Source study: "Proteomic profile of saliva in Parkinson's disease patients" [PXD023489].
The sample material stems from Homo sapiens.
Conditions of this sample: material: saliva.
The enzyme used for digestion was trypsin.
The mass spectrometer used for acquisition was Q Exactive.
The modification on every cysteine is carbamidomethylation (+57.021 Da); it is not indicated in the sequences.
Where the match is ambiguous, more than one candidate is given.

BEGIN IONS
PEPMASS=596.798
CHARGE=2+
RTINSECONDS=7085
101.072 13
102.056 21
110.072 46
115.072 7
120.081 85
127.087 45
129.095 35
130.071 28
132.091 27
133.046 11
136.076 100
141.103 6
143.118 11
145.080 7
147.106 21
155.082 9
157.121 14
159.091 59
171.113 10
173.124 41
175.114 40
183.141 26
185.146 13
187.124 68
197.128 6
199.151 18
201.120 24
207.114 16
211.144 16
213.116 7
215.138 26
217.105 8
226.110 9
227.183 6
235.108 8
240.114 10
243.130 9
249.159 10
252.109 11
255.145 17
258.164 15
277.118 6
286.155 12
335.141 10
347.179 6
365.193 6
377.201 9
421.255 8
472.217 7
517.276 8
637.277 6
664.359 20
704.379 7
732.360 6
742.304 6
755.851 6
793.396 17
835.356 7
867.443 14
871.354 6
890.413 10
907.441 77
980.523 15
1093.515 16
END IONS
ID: VWNEGWFVR (confidence 0.99)
Elemental formula: C58H77N15O13
Calculated mass: 1191.5825 Da
Backbone bonds with an ion: 5 of 8
Protein: Protein-glutamine gamma-glutamyltransferase E (TGM3, Q08188)
Location: 332-340
Taxon: Homo sapiens
Cleavage: one end was not made by the enzyme
Stretches of unproven order: G5-W6, F7-R9
Ions assigned:
421.255 → y3
664.359 → y5
793.396 → y6
907.441 → y7
1093.515 → y8
286.155 → b2
890.413 → y7-NH3
258.164 → a2
102.056 → imm. E
120.081 → imm. F
159.091 → imm. W